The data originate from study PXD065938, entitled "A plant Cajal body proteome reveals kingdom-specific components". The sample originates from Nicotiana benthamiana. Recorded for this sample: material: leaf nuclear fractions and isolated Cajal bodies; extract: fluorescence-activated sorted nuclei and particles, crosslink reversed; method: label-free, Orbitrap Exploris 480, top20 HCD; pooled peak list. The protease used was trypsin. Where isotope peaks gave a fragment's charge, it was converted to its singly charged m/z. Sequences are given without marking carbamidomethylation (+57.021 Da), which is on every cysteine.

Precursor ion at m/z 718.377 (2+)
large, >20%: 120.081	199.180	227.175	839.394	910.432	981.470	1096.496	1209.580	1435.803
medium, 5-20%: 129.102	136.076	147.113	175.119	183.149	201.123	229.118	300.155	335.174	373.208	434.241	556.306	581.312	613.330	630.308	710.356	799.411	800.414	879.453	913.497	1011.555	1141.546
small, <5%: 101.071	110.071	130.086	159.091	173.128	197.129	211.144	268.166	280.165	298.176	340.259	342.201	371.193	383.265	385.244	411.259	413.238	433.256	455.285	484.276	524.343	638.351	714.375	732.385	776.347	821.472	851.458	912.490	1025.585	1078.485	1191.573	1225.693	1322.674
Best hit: LILDAAEEFVGMK, secure
Mods: none
Calculated monoisotopic mass: 1434.7429 Da
Explained intensity: 71%
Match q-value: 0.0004
Observed mass: 1434.739 Da
Stretches of unproven order: G11-M12
Annotated peaks:
147.113	y1+
335.174	y3+
434.241	y4+
581.312	y5+
710.356	y6+
839.394	y7+
910.432	y8+
981.470	y9+
1096.496	y10+
1209.580	y11+
1322.674	y12+
227.175	b2+
340.259	b3+
455.285	b4+
129.102	y1-H2O+
130.086	y1-NH3+
1078.485	y10-H2O+
1191.573	y11-H2O+
199.180	a2+
201.123	int. LD-CO
229.118	int. LD
300.155	int. LDA
342.201	int. ILD
371.193	int. LDAA
413.238	int. ILDA
120.081	imm F